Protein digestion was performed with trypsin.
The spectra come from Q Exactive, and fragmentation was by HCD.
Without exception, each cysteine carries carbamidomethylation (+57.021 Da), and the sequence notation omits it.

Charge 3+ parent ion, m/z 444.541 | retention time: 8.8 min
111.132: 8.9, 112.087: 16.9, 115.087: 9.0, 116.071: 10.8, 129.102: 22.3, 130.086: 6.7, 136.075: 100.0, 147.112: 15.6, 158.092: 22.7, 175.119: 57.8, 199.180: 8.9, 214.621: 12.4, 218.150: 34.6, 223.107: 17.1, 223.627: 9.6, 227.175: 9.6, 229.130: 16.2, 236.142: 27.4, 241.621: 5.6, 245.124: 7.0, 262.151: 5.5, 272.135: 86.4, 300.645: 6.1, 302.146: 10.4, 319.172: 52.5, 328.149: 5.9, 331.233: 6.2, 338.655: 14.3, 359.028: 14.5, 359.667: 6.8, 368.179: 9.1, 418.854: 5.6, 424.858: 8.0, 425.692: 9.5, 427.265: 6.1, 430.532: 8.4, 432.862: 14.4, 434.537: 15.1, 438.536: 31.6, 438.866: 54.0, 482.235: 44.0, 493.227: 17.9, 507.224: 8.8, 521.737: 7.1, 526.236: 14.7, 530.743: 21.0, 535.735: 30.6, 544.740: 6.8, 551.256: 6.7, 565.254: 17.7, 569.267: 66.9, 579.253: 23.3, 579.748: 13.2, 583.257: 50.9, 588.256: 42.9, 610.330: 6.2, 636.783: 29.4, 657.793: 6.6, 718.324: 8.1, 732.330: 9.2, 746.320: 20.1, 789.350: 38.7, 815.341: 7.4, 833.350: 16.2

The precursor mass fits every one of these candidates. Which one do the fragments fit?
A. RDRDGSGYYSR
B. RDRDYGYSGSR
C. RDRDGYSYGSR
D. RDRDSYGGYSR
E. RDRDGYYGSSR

Final answer: C, RDRDGYSYGSR. The matched b and y ions number 11 for A, 12 for B, 17 for C, 12 for D and 12 for E.

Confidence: 0.99
Fragment annotation: Imm-R-NH3 (112.087), Imm-Y (136.075), y1-NH3 (158.092), y1 (175.119), b3^2 (214.621), y4^2 (241.621), y2-NH3 (245.124), y2 (262.151), b2 (272.135), b5^2 (300.645), y3-NH3 (302.146), y3 (319.172), b7^2 (425.692), parent-H2O^3 (438.536), parent-NH3^3 (438.866), y4 (482.235), b8^2 (507.224), y9-H2O^2 (521.737), b4-NH3 (526.236), y9^2 (530.743), b9^2 (535.735), y5-H2O (551.256), y5 (569.267), b10^2 (579.253), y10-NH3^2 (579.748), b5-NH3 (583.257), y10^2 (588.256), y6 (732.330), b6-NH3 (746.320), y7 (789.350), b7-NH3 (833.350)